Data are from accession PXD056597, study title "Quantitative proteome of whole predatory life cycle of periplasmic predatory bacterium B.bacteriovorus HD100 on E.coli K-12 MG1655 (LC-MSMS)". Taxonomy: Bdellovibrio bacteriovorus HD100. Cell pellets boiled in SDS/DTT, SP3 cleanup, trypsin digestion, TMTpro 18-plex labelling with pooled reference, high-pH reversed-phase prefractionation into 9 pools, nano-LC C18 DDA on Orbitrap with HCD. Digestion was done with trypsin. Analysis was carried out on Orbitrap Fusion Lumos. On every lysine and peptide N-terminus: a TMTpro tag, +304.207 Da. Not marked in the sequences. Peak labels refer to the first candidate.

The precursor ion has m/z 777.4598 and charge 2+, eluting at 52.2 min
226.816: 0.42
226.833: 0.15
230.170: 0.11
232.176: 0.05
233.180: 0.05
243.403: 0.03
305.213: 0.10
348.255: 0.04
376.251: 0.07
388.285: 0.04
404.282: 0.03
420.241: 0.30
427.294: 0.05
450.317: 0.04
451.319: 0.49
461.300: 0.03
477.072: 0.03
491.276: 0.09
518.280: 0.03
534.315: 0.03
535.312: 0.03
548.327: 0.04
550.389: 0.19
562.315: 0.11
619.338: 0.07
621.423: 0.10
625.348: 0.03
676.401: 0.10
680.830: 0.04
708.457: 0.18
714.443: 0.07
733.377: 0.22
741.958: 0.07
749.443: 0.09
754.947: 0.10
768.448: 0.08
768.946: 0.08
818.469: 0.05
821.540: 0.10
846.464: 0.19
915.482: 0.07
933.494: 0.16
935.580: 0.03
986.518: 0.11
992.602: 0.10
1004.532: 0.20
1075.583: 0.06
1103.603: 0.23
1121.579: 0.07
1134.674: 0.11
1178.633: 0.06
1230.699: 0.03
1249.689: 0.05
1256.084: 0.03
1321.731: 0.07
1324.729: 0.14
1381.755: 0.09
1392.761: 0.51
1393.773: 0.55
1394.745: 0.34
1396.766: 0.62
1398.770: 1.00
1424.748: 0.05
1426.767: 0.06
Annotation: 305.213: cleaved tag, 420.241: b(1), 451.319: y(1), 491.276: b(2), 534.315: a(3), 550.389: y(2), 562.315: b(3), 619.338: b(4), 621.423: y(3), 708.457: y(4), 733.377: b(5), 768.448: precursor-H2O²⁺, 768.946: precursor-NH3²⁺, 818.469: a(6), 821.540: y(5), 846.464: b(6), 915.482: b(7)-H2O, 933.494: b(7), 935.580: y(6), 986.518: b(8)-H2O, 992.602: y(7), 1004.532: b(8), 1103.603: b(9), 1134.674: y(9)
Suggested sequence: DAAGNLSAVK
How sure: 99%
Modifications: only the fixed ones | Formula: C55[13C]14H118N14[15N]4O21 | Cleavages seen: 9 of 9 | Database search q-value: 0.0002 | Neutral mass: 1552.905 Da